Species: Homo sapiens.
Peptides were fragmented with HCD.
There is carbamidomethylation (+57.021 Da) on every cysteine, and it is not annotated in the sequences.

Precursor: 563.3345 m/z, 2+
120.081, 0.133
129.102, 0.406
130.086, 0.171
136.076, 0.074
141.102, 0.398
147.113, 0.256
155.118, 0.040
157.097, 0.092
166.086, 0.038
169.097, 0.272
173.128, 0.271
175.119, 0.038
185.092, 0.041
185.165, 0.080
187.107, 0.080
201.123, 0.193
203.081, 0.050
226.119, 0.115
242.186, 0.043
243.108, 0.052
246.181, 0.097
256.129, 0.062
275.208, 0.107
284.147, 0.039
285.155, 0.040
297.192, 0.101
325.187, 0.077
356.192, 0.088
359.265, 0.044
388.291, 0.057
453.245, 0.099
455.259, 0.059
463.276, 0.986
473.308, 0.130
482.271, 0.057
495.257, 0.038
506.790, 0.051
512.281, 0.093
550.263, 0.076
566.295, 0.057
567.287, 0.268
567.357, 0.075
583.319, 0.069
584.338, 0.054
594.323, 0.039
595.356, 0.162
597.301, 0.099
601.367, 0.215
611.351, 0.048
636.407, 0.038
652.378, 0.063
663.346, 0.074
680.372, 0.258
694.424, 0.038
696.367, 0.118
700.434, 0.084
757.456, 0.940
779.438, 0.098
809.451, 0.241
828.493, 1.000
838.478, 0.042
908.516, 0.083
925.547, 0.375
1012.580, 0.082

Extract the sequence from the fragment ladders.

The neutral mass calculated from the precursor m/z 563.3345 and charge 2+ is 1124.654 Da.

y ladder (C-terminus first), start = water + proton (19.018):
y1 147.113: +128.095 = K
y2 246.181: +99.068 = V
y3 359.265: +113.084 = L/I
y4 473.308: +114.043 = N
y5 601.367: +128.059 = Q
y6 700.434: +99.067 = V
y7 757.456: +57.022 = G
y8 828.493: +71.037 = A
y9 925.547: +97.054 = P
y10 1012.580: +87.033 = S
Delta (MH+ - last y): 113.08 = L/I

The spectrum matches LSPAGVQNLVK, whose calculated mass is 1124.655 Da. Note that the steps do not separate L from I.

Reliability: 99%
Fragment ions:
129.102  y1-18
130.086  y1-17
141.102  internal-PA-28
147.113  y1
157.097  internal-GV
169.097  internal-PA
173.128  a2
185.092  internal-SP
201.123  b2
226.119  internal-PAG
243.108  internal-QN
246.181  y2
256.129  internal-SPA
285.155  internal-GVQ
325.187  internal-PAGV
356.192  internal-QNL
359.265  y3
453.245  internal-PAGVQ
455.259  internal-VQNL
463.276  y9(2+)
473.308  y4
506.790  y10(2+)
567.287  internal-PAGVQN
584.338  y5-17
601.367  y5
700.434  y6
757.456  y7
828.493  y8
908.516  y9-17
925.547  y9
1012.580  y10